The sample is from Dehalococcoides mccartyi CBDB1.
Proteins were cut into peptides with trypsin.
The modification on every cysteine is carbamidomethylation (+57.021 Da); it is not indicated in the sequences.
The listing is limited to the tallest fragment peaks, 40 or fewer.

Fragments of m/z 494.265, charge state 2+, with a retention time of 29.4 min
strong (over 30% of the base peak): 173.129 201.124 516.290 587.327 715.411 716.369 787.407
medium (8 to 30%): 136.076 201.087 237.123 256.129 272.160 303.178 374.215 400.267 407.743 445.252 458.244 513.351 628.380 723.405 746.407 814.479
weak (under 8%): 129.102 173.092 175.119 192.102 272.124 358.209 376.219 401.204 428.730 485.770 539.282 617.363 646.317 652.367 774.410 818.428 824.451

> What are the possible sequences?
SLAEAAAAGAR (confidence 0.99)

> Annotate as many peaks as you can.
y1 (175.119), y3 (303.178), y4 (374.215), y5 (445.252), y6 (516.290), y7 (587.327), y8 (716.369), y9 (787.407), b2 (201.124), b3 (272.160), b4 (401.204), a2 (173.129), internal AE-28 (173.092), internal AE (201.087), internal AEA (272.124)